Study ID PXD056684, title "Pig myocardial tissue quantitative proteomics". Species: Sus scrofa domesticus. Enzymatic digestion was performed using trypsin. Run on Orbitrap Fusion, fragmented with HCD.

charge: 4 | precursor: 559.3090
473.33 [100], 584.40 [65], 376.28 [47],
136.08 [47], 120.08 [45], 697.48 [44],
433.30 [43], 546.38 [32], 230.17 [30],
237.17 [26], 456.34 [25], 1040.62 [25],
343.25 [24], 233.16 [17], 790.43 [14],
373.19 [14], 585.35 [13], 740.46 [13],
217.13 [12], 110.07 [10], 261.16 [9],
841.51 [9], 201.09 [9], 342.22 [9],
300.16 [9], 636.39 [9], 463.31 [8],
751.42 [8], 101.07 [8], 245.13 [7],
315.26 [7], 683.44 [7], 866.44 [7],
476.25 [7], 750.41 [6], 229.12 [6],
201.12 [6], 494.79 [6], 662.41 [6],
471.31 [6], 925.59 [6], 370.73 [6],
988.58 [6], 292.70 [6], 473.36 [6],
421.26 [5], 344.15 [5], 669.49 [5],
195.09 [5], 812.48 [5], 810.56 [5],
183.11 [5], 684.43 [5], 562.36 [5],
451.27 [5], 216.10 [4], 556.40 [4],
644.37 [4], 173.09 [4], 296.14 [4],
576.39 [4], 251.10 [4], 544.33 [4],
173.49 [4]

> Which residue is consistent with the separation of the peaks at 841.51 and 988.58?
The difference is 147.07, which corresponds to phenylalanine (F), residue mass 147.07.

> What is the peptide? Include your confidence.
FLSQPFQVAEVFTGHLGK[TMT6plex], probability 0.99

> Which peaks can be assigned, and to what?
376.28 y1+ | 433.30 y2+ | 546.38 y3+ | 683.44 y4+ | 342.22 y4++ | 740.46 y5+ | 370.73 y5++ | 841.51 y6+ | 421.26 y6++ | 988.58 y7+ | 494.79 y7++ | 544.33 y8++ | 644.37 y10++ | 261.16 b2+ | 476.25 b4+ | 233.16 a2+ | 296.14 int TGH | 300.16 int VAE | 373.19 int QPF | 101.07 imm(Q) | 110.07 imm(H) | 120.08 imm(F) | 230.17 whole tag

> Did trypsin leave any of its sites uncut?
None present.

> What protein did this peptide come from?
ATP synthase subunit beta (ATP5F1B, K7GLT8), residues 505 to 522; number of other genes with the same peptide: 5.

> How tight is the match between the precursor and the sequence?
Calc. m/z 559.3097, error -1.3 ppm.

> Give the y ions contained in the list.
y1, y2, y3, y4, y5, y6, y7, y8 and y10.